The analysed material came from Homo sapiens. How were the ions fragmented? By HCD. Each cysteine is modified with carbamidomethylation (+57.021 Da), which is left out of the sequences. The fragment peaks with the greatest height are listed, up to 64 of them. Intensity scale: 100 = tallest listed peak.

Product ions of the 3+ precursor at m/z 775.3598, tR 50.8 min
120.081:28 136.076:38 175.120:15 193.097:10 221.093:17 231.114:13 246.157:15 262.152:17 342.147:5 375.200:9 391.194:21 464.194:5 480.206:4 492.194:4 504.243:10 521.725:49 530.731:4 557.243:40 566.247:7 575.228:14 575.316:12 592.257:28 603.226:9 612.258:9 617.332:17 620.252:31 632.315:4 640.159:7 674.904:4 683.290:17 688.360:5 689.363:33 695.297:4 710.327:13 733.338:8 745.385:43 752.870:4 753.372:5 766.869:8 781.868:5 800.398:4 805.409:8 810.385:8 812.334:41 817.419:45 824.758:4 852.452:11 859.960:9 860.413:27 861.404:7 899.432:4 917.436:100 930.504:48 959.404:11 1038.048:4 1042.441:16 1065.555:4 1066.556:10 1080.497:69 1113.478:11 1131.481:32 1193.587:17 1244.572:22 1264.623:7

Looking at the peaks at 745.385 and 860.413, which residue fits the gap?
The gap comes to 115.028. The residue that fits is aspartate (D), residue mass 115.027.

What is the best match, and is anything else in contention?
* HSSGGWAEFTALYGDGALEEAR | 0.99

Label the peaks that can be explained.
immonium F (120.081); immonium Y (136.076); y1 (175.120); internal-YG-CO (193.097); internal-YG (221.093); y2 (246.157); b7++ (342.147); y3 (375.200); b9++ (480.206); y4 (504.243); b10-H2O++ (521.725); b10++ (530.731); b11-H2O++ (557.243); b11++ (566.247); b6 (612.258); y5 (617.332); b7 (683.290); y6 (688.360); y7 (745.385); b8 (812.334); y8 (860.413); y9-H2O (899.432); y9 (917.436); b9 (959.404); b10-H2O (1042.441); y10 (1080.497); b11-H2O (1113.478); b11 (1131.481); y11 (1193.587); b12 (1244.572); y12 (1264.623)

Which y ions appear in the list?
y1, y2, y3, y4, y5, y6, y7, y8, y9, y10, y11 and y12.

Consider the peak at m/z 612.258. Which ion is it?
The peak at m/z 612.258 comes from b6, that is, the first 6 residues (HSSGGW), charge 1+.

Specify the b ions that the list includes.
b6, b7, b8, b9, b10, b11 and b12.

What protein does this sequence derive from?
Bcl-2-like protein 2 (BCL2L2, Q92843), residues 139 to 160.